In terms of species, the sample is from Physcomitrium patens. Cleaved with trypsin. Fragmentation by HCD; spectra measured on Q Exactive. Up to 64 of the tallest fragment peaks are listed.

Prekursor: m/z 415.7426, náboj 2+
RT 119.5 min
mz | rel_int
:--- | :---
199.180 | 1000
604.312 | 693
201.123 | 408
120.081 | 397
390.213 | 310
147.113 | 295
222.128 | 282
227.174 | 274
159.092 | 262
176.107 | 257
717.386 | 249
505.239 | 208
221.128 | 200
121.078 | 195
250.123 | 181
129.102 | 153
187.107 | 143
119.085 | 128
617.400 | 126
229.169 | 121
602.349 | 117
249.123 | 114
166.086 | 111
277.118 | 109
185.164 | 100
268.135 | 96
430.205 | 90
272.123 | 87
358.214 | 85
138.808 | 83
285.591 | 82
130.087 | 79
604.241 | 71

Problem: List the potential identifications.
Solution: LLVDGWK - 0.99

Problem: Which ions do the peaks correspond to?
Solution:
147.113: y1
390.213: y3
505.239: y4
604.312: y5
717.386: y6
227.174: b2
129.102: y1-18
130.087: y1-17
199.180: a2
272.123: int VDG
159.092: W immonium